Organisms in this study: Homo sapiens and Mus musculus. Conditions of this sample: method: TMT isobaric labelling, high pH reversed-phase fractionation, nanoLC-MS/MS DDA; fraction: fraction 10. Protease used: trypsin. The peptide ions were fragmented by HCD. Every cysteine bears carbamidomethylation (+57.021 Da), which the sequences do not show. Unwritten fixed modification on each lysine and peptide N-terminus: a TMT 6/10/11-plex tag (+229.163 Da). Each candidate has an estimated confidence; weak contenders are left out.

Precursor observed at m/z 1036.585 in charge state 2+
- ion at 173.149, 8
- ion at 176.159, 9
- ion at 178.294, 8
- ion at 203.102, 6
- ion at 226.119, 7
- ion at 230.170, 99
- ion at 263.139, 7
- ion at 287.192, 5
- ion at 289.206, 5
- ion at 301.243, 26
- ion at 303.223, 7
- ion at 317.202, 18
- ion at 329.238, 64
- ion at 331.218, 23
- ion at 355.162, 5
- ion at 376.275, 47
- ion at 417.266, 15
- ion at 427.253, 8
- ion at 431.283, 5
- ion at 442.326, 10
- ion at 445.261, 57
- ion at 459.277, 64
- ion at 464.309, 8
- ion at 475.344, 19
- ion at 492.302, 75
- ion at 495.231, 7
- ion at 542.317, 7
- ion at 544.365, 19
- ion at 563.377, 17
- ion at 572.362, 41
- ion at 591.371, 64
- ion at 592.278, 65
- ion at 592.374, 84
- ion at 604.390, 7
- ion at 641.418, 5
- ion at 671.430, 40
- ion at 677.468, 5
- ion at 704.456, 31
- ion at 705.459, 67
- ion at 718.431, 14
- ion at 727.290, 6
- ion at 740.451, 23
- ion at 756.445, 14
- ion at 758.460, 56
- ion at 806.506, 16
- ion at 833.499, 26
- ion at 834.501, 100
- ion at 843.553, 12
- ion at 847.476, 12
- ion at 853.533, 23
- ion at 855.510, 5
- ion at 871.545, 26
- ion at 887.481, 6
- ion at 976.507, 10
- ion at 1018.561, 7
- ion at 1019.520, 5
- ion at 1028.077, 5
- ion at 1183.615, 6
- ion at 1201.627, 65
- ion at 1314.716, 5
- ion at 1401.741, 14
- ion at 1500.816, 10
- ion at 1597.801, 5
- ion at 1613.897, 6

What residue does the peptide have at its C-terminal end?
The residue is lysine (K).

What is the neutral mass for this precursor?
2071.155 Da, calculated as (m/z − 1.00728) × 2.

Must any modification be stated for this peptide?
The answer is no.

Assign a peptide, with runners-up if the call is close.
TQIVSLPQEENEVK (confidence 99%)

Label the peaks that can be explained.
230.170 -> cleaved tag; 303.223 -> a(1); 331.218 -> b(1); 355.162 -> int(PQE); 376.275 -> y(1); 431.283 -> a(2); 459.277 -> b(2); 475.344 -> y(2); 544.365 -> a(3); 572.362 -> b(3); 604.390 -> y(3); 671.430 -> b(4); 718.431 -> y(4); 727.290 -> int(PQEENE); 740.451 -> b(5)-18; 758.460 -> b(5); 843.553 -> a(6); 847.476 -> y(5); 853.533 -> b(6)-18; 871.545 -> b(6); 976.507 -> y(6); 1028.077 -> precursor-17^2; 1183.615 -> y(8)-18; 1201.627 -> y(8); 1314.716 -> y(9); 1401.741 -> y(10); 1500.816 -> y(11); 1613.897 -> y(12)

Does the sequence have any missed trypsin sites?
Count: 0.

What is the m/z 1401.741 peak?
It is y(10) at m/z 1401.741: the last 10 residues (SLPQEENEVK), charge 1+.